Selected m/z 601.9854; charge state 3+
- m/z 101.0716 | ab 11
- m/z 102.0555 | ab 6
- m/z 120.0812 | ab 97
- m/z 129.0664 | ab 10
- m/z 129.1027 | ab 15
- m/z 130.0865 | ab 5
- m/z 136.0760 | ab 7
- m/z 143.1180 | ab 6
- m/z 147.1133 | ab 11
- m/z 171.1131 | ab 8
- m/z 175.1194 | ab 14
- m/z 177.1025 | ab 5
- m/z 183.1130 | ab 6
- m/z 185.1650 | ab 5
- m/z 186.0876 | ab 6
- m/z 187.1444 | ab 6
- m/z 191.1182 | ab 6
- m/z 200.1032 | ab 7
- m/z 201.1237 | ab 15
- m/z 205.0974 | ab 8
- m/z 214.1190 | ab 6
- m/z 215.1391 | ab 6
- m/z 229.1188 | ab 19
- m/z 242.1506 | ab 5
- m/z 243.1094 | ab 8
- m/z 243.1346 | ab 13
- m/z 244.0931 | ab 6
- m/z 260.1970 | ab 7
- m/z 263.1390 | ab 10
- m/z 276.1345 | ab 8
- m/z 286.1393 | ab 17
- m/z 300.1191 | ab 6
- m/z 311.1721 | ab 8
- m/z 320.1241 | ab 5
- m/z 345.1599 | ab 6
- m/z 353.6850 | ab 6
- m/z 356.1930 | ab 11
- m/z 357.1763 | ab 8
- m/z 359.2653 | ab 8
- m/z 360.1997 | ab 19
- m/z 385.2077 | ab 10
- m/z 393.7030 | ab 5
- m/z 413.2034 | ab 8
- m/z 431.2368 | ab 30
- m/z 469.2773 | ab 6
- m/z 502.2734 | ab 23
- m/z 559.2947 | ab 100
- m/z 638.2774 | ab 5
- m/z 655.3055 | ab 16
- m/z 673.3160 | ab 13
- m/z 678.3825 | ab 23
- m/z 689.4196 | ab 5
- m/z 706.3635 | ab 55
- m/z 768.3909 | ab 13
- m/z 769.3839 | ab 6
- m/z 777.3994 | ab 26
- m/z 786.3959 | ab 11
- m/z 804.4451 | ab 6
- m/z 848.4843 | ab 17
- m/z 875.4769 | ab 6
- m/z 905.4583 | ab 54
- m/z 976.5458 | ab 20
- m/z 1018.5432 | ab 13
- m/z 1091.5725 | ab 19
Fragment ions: immonium Q (101.0716), a1 (102.0555), immonium F (120.0812), int. GA (129.0664), int. IG-CO (143.1180), int. IG (171.1131), y1 (175.1194), int. FG-CO (177.1025), int. GQ (186.0876), int. TI-CO (187.1444), int. GAA (200.1032), int. FG (205.0974), int. TI (215.1391), int. QL (242.1506), int. NQ (243.1094), int. AFG (276.1345), b3-H2O (300.1191), y7^2 (353.6850), int. INQ (356.1930), y3 (360.1997), b4-H2O (413.2034), y4 (431.2368), int. INQL (469.2773), y5 (502.2734), y6 (559.2947), b6-H2O (655.3055), b6 (673.3160), y7 (706.3635), b7-H2O (768.3909), y8 (777.3994), b7 (786.3959), y10 (905.4583), y11 (1018.5432)
Peptide call: ESTINQLIGAAFGAAGQR (prob. 99%)
Modified residues: none
Elemental formula: C77H126N24O26
Precursor mass error: +3.8 ppm
Intensity explained: 67%
Bond coverage: 10 of 17
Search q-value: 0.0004
Precursor neutral mass: 1802.934 Da
Order not shown by the fragments: E1-Q6, G9-A10, G16-Q17

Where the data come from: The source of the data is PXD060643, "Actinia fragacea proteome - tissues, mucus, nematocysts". The sample under study is from Actinia fragacea. Recorded for this sample: extract: SDT buffer protein extract, trypsin digest. Protein digestion was performed with trypsin. The measurements used Q Exactive HF as the mass spectrometer and HCD for fragmentation.